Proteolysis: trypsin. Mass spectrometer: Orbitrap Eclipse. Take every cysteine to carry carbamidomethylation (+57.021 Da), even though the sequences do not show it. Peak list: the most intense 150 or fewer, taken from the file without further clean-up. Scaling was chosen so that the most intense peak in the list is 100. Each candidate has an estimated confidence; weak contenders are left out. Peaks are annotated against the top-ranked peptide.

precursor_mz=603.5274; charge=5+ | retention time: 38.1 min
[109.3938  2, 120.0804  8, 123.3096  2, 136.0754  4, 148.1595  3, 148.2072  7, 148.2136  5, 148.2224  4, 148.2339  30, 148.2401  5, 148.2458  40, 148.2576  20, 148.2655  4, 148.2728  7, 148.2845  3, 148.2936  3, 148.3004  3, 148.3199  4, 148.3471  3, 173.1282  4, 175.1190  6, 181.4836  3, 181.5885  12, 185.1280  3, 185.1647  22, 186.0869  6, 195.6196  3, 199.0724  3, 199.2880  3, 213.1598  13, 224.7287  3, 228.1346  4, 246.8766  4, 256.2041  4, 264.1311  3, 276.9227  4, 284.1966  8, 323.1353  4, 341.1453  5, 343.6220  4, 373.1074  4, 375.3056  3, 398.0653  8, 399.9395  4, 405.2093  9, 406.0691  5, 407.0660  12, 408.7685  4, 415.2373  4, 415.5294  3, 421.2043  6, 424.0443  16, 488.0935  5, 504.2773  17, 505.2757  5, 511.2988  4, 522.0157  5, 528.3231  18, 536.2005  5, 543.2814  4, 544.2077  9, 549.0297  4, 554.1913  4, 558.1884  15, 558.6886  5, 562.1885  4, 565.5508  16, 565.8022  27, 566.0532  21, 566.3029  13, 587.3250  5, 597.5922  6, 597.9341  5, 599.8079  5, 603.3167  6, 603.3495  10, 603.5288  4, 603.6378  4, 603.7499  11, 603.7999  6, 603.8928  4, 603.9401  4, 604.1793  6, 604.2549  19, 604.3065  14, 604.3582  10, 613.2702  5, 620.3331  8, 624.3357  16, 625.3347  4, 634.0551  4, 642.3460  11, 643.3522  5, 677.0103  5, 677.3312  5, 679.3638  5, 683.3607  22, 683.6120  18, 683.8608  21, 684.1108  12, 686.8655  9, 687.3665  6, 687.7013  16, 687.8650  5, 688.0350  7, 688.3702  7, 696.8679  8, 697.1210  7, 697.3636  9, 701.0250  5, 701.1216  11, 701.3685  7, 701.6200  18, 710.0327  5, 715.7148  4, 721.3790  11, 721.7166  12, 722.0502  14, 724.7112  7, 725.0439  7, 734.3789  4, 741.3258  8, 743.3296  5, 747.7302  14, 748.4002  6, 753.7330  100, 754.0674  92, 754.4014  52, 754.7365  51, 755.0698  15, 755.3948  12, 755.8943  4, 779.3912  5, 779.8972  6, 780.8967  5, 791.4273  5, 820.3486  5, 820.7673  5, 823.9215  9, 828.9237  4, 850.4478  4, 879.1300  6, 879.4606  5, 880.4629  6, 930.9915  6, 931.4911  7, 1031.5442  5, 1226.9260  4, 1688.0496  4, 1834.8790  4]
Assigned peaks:
mz,ion
175.12,y1
405.21,y3
504.28,y4
686.87,y12++
755.39,y13++
823.92,y14++
880.46,y15++
930.99,y16++
687.70,y18+++
721.38,y19+++
753.73,y20+++
791.43,y21+++
213.16,b2
284.20,b3
642.35,b7
624.34,b7-H2O
185.16,a2
256.20,a3
603.53,precursor^5
505.28,y4 isotope
625.33,b7-H2O isotope
643.35,b7 isotope
687.37,y12++ isotope
687.87,y12++ 2nd isotope
688.04,y18+++ isotope
688.37,y18+++ 2nd isotope
721.72,y19+++ isotope
722.05,y19+++ 2nd isotope
754.07,y20+++ isotope
754.40,y20+++ 2nd isotope
754.74,y20+++ 3rd isotope
755.89,y13++ isotope
931.49,y16++ isotope
Best match: VIAPSSSLPTSLTIHHPRESSNVVVTER (99%)
PTMs: none | Chemical formula: C130H217N39O43 | Precursor error: +0.5 ppm | Share of listed intensity explained: 39% | Source protein: Desmoglein-1 (DSG1, Q02413) | Location: 898-925 | Species: Homo sapiens | Stretches of unproven order: V1-I2, P4-S7, S11-L12, P17-V24, T26-E27